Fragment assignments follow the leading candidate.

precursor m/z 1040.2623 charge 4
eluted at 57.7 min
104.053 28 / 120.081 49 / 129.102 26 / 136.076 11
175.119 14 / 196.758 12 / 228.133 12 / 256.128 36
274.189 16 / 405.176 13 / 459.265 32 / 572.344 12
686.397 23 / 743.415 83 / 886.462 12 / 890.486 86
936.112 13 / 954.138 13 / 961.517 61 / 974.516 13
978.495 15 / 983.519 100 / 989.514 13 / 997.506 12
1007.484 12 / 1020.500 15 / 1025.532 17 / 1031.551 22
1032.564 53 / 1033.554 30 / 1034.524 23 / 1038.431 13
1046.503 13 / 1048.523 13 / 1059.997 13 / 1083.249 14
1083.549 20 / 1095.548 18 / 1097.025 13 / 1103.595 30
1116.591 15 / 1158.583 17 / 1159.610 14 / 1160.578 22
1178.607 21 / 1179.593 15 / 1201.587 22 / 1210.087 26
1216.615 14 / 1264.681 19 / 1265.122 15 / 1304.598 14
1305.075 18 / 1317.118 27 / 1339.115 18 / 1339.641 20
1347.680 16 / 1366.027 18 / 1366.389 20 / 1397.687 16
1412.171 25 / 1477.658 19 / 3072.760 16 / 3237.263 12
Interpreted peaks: 175.119 y(1) +R | 274.189 y(2) +V | 459.265 y(4) +GQ | 572.344 y(5) +I | 686.397 y(6) +N | 743.415 y(7) +G | 890.486 y(8) +F | 961.517 y(9) +A | 1032.564 y(10) +A | 1103.595 y(11) +A | 405.176 b(4) | 989.514 b(9) | 1347.680 b(12) +SRD | 1095.548 b(19) 2+ | 1210.087 b(22) 2+ +GAT | 1412.171 b(26) 2+ | 1477.658 b(27) 2+ +M | 1304.598 y(26)-NH3 2+ | 256.128 b(3)-H2O | 1201.587 b(22)-NH3 2+ | 1339.115 b(25)-NH3 2+ | 228.133 int NI | 104.053 imm M | 120.081 imm F | 136.076 imm Y
Hits:
#1 ATTMPLVFQSRDWTHGVYVGATMGSEMTAAAFGNIGQVR [0.90]
Modifications: none | Chemical formula: C182H281N51O55S3 | Calculated monoisotopic mass: 4156.9921 Da | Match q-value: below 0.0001 | Taxon: Akkermansia muciniphila | Precursor neutral mass: 4157.020 Da

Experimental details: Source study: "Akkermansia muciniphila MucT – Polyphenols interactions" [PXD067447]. The material is from Akkermansia muciniphila ATCC BAA-835. Cleaved with trypsin. The measurements used Orbitrap Exploris 480 as the mass spectrometer and HCD for fragmentation.